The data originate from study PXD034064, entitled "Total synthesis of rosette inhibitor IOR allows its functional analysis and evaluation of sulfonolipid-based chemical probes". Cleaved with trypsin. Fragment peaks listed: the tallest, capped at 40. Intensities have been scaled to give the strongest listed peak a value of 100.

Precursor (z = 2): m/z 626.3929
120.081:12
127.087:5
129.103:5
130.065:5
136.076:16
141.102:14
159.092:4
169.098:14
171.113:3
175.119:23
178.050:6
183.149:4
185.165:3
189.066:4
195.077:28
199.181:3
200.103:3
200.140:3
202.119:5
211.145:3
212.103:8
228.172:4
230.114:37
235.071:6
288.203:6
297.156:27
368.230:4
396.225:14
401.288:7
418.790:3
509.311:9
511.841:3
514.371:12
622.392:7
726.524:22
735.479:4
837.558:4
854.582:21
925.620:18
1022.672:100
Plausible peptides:
* TQPAQVILLLR | 99%
Theoretical neutral mass: 1250.7711 Da; Precursor mass error: +0.2 ppm; Intensity explained: 74%; Backbone bonds with an ion: 8 of 10; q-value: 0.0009; Source protein: 5MP1/2-like HEAT domain-containing protein (PTSG_09136, F2UMU2); Location: 328-338; Species: Salpingoeca rosetta; Precursor neutral mass: 1250.771 Da; Order taken from the database: T1-Q2, V6-I7
What each peak is:
mz,ion
175.119,y(1)
288.203,y(2)
401.288,y(3)
514.371,y(4)
726.524,y(6)
854.582,y(7)
925.620,y(8)
1022.672,y(9)
511.841,y(9)(2+)
230.114,b(2)
837.558,y(7)-NH3
212.103,b(2)-H2O
202.119,a(2)
141.102,int(PA-CO)
169.098,int(PA)
200.103,int(AQ)
297.156,int(QPA)
396.225,int(PAQV)
509.311,int(PAQVI)
622.392,int(PAQVIL)